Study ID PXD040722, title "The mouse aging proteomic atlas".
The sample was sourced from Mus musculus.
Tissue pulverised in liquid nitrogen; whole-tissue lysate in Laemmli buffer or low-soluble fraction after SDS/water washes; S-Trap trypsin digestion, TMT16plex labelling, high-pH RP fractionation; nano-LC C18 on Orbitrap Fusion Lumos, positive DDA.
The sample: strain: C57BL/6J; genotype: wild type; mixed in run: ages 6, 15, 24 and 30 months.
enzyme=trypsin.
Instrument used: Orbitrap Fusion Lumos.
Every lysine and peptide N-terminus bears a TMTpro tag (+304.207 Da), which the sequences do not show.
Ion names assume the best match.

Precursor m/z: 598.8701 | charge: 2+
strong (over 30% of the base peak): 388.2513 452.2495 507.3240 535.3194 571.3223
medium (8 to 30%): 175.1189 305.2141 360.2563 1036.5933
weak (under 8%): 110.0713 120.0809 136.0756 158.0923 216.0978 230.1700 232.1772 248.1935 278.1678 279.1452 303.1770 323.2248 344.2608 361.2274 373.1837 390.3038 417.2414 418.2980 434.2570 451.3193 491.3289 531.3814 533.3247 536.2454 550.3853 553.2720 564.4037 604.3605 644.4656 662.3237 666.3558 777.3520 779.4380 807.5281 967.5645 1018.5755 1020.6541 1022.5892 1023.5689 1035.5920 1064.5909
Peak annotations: y1 at 175.1189, y2 at 303.1770, y4 at 553.2720, y5 at 666.3558, y6 at 779.4380, b1 at 418.2980, b2 at 531.3814, b3 at 644.4656, b4 at 807.5281, y1-NH3 at 158.0923, y3-NH3 at 373.1837, y4-NH3 at 536.2454, a1 at 390.3038, Y immonium at 136.0756, cleaved tag at 305.2141
Top candidate: LLLYSQR
Match probability: 0.90
Mods: only the fixed ones
Molecular formula: C49[13C]7H94N12[15N]2O14
Calculated monoisotopic mass: 1195.7249 Da
Explained intensity: 13%
Source protein: Phospholipid-transporting ATPase ABCA1 (Abca1, P41233)
Taxon: Mus musculus